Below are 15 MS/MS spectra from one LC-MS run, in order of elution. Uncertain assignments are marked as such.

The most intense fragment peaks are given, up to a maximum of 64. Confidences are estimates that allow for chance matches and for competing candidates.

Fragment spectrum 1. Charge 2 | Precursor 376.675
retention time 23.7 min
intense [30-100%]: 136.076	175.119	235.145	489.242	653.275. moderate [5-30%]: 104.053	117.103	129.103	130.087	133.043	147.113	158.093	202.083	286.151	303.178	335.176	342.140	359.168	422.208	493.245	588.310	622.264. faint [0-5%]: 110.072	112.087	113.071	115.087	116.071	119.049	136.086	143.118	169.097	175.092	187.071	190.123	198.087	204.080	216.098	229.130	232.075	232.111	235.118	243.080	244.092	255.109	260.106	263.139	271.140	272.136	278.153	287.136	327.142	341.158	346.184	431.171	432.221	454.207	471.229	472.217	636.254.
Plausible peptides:
1. VC(+57.02)ASGMK - 95%
Identified fragments: immonium M at 104.053, y1-18 at 129.103, y1-17 at 130.087, immonium C(cam) at 133.043, y1 at 147.113, internal-ASG-18 at 198.087, internal-ASG at 216.098, a2 at 232.111, b2 at 260.106, y2 at 278.153, y6^2 at 327.142, y3 at 335.176, y4 at 422.208, y5 at 493.245, y6-17 at 636.254, y6 at 653.275

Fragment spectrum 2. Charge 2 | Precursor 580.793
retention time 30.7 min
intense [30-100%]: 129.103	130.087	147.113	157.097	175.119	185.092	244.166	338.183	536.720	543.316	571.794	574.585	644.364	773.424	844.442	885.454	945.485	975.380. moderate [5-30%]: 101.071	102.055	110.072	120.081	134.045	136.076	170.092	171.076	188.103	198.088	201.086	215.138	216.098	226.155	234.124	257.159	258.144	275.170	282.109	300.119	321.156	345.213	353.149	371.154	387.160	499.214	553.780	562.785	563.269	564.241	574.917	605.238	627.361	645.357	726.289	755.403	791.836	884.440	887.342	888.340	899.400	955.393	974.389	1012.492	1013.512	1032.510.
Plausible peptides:
1. QSTAETPTTPK - 99%
Identified fragments: a1 at 101.071, immonium E at 102.055, y1-18 at 129.103, y1-17 at 130.087, y1 at 147.113, a2 at 188.103, b2-18 at 198.088, b2 at 216.098, y2-18 at 226.155, y2 at 244.166, b3-17 at 300.119, y3 at 345.213, b4-17 at 371.154, b5-18 at 499.214, y5 at 543.316, precursor-18^2 at 571.794, y6 at 644.364, y7-18 at 755.403, y8 at 844.442, b9-18 at 899.400, y9 at 945.485, y10 at 1032.510

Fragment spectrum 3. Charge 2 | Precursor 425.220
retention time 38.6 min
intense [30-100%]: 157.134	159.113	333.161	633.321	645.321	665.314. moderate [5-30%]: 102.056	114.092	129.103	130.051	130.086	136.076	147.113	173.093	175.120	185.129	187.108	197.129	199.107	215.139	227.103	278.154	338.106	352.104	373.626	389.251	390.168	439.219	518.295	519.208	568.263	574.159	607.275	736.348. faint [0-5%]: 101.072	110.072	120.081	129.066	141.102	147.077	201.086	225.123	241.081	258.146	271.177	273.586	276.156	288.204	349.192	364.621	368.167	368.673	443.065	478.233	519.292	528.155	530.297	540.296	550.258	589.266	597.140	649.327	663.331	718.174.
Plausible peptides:
1. LAPEYEK - 95%
Identified fragments: immonium E at 102.056, y1-18 at 129.103, y1-17 at 130.086, immonium Y at 136.076, y1 at 147.113, a2 at 157.134, b2 at 185.129, y2-18 at 258.146, y2 at 276.156, y5^2 at 333.161, internal-PEY at 390.168, y3 at 439.219, internal-PEYE at 519.208, y4 at 568.263, y5 at 665.314, y6 at 736.348

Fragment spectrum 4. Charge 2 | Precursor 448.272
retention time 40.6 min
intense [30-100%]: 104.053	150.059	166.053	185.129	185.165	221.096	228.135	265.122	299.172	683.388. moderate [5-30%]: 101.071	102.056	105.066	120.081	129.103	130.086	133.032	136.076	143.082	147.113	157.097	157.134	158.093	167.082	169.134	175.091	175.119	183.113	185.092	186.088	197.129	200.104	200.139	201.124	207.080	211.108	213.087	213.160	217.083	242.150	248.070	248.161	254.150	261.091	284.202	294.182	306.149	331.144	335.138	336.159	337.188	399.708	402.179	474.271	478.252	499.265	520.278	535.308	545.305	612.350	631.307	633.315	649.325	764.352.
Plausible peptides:
1. VLALSQHK - 45%
Identified fragments: immonium Q at 101.071, y1-18 at 129.103, y1-17 at 130.086, y1 at 147.113, a2 at 185.165, b2 at 213.160, b3 at 284.202, y4 at 499.265, y5 at 612.350, y6 at 683.388

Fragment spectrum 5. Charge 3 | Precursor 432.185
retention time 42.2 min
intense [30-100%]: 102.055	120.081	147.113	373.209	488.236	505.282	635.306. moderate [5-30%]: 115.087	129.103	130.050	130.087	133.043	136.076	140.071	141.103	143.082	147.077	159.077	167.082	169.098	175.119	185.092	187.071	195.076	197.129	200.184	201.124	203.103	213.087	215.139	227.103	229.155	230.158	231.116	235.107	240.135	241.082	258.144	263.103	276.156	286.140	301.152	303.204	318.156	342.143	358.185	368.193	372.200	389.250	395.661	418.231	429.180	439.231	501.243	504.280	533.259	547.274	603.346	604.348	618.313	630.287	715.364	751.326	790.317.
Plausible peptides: no reliable match

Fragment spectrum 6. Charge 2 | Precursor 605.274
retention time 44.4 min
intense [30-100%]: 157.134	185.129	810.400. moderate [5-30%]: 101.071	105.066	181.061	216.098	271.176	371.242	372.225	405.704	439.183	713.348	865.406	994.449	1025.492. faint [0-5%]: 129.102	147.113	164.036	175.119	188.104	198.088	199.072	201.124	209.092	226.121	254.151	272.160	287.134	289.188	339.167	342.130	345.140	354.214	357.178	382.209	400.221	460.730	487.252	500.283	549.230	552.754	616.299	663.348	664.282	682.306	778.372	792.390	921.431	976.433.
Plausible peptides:
1. SQESDYEPVR - 99%
Identified fragments: immonium Q at 101.071, y1 at 175.119, a2 at 188.104, b2-18 at 198.088, b2-17 at 199.072, b2 at 216.098, b3 at 345.140, y3-17 at 354.214, y3 at 371.242, y4 at 500.283, y9-18^2 at 552.754, y5 at 663.348, y6 at 778.372, y7 at 865.406, y8-18 at 976.433, y8 at 994.449

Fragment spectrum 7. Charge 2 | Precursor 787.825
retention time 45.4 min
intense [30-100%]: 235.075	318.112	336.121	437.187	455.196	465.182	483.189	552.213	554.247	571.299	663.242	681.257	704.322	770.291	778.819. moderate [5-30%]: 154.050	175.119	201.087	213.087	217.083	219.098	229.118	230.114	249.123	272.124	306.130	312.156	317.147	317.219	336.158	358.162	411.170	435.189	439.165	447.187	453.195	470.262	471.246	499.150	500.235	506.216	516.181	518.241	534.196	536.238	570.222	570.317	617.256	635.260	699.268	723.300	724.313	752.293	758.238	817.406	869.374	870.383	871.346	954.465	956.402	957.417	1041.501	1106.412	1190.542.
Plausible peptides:
1. EC(+57.02)EDSHLGEEVDR - 85%
Identified fragments: y1 at 175.119, y6 at 704.322, y12^2 at 723.300, b6 at 758.238, precursor-18^2 at 778.819, y7 at 817.406, y8 at 954.465, y9 at 1041.501

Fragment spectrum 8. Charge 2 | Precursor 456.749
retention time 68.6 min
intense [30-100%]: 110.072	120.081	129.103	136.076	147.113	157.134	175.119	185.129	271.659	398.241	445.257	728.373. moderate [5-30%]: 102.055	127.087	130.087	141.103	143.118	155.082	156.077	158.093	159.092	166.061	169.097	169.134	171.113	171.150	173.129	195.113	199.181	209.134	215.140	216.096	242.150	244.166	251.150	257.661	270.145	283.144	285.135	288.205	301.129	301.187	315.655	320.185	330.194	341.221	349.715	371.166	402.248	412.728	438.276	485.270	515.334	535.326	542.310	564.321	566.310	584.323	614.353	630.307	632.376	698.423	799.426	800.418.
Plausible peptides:
1. LAGSWPPGK - 90%
Identified fragments: y1-18 at 129.103, y1-17 at 130.087, y1 at 147.113, a2 at 157.134, immonium W at 159.092, b2 at 185.129, internal-AGS at 216.096, b3 at 242.150, y3 at 301.187, y4 at 398.241, y5 at 584.323, y7 at 728.373

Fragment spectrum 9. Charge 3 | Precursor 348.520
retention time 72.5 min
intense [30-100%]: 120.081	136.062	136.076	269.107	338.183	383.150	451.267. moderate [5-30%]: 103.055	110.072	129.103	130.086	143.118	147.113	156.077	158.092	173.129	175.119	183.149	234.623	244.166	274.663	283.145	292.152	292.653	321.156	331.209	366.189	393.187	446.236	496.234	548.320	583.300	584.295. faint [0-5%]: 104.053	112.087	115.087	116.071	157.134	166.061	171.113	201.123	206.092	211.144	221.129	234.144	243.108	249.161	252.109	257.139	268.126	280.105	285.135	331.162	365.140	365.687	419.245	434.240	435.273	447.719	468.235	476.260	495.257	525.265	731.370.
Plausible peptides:
1. MHNLPLYR - 98%
Identified fragments: immonium M at 104.053, immonium H at 110.072, immonium R-17 at 112.087, immonium Y at 136.076, y1-17 at 158.092, y1 at 175.119, internal-LP-28 at 183.149, internal-LP at 211.144, internal-HN at 252.109, b2 at 269.107, y4^2 at 274.663, y2-17 at 321.156, y5^2 at 331.209, y2 at 338.183, b3-18 at 365.140, b3 at 383.150, y3-17 at 434.240, y3 at 451.267, b4 at 496.234, y4 at 548.320

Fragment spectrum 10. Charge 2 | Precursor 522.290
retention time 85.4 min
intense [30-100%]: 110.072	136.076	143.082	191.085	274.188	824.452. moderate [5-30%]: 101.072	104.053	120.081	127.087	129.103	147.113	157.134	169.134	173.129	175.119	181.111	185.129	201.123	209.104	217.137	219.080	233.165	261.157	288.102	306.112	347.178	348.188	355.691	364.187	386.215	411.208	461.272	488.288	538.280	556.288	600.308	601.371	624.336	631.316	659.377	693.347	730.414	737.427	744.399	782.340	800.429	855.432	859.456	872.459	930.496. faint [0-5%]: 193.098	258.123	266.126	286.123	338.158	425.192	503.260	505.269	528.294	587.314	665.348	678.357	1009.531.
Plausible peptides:
1. IAEELALER - 85%
Identified fragments: a2 at 157.134, y1 at 175.119, b2 at 185.129, y4 at 488.288, y5 at 601.371, y6 at 730.414, y7 at 859.456, y8 at 930.496
Likely co-fragmented peptide: HAFSLHQLQNDVR (3+), giving b2 at 209.104, y2 at 274.188, y4 at 503.260, b5 at 556.288, y5 at 631.316, b6 at 693.347, y6 at 744.399, y7 at 872.459

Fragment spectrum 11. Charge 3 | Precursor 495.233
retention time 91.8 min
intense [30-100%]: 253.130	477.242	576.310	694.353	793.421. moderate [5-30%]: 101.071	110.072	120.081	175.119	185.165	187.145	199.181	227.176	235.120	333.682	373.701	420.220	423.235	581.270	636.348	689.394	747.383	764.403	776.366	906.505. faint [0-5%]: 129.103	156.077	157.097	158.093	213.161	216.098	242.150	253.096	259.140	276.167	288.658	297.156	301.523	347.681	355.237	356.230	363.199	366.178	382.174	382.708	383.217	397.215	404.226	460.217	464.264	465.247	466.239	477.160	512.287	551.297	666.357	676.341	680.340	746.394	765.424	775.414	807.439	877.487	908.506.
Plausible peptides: no reliable match

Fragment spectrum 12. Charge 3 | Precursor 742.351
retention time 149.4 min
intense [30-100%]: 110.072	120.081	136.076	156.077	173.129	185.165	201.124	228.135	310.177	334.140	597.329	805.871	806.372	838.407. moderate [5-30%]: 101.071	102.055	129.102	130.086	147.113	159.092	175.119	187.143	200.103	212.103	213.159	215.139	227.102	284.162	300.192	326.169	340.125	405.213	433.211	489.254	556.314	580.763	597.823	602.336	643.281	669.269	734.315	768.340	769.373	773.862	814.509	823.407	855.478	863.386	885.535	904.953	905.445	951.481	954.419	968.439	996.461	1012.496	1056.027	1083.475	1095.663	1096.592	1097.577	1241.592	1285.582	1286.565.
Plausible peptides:
1. EGNGASAWDSGPPSGPGVLAWGR - 90%
Identified fragments: a1 at 102.055, immonium W at 159.092, y1 at 175.119, b4-18 at 340.125, y4 at 489.254, y12^2 at 597.329, y5 at 602.336, y8 at 855.478, y11 at 1096.592

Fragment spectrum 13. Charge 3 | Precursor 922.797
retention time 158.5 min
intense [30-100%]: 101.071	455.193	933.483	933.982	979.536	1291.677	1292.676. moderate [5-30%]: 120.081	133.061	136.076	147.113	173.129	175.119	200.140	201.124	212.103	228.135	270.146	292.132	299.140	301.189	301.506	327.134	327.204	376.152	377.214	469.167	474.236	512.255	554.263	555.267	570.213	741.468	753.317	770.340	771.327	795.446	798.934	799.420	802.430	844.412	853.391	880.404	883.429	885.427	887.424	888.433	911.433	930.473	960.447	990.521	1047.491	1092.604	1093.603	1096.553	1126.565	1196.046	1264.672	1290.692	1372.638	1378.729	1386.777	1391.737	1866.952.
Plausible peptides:
1. EEGGNTSLIPYDLNGNLPSPHALTTR - 60%
Identified fragments: immonium Y at 136.076, y1 at 175.119, internal-PYD at 376.152, y3 at 377.214, b5-18 at 469.167, b6-18 at 570.213, b8-18 at 770.340, b8-17 at 771.327, y7 at 795.446, b9-18 at 883.429, y17^2 at 933.483, y9 at 979.536, y10 at 1092.604, y10+i at 1093.603, b13-17 at 1372.638

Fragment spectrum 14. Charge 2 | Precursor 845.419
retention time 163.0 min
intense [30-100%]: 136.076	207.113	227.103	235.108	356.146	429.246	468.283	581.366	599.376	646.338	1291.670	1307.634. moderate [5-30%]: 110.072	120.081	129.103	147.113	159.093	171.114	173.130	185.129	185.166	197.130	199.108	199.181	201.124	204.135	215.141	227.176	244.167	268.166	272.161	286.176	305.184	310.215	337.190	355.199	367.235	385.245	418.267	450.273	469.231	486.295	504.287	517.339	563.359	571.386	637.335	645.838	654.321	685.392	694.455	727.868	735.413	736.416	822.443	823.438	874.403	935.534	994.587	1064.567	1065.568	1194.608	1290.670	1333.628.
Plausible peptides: none found

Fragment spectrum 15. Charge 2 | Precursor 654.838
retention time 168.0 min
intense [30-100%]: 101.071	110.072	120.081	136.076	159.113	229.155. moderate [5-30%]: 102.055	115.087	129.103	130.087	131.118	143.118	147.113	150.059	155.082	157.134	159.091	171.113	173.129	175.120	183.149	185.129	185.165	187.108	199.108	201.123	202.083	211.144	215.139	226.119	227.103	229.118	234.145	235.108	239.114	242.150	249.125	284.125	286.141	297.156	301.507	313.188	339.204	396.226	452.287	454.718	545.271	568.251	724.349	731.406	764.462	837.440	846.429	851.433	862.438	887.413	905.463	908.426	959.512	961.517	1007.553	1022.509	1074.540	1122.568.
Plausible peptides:
1. SVDGLIDDFISK - 90%
Identified fragments: immonium F at 120.081, y1-18 at 129.103, y1-17 at 130.087, y1 at 147.113, a2 at 159.113, b2 at 187.108, y2 at 234.145, b3-18 at 284.125, internal-DGL at 286.141, y6 at 724.349, y7 at 837.440, y9 at 1007.553, y10 at 1122.568

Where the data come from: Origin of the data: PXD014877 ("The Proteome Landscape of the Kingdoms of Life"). Proteins were digested with trypsin. Instrument: Q Exactive, HCD.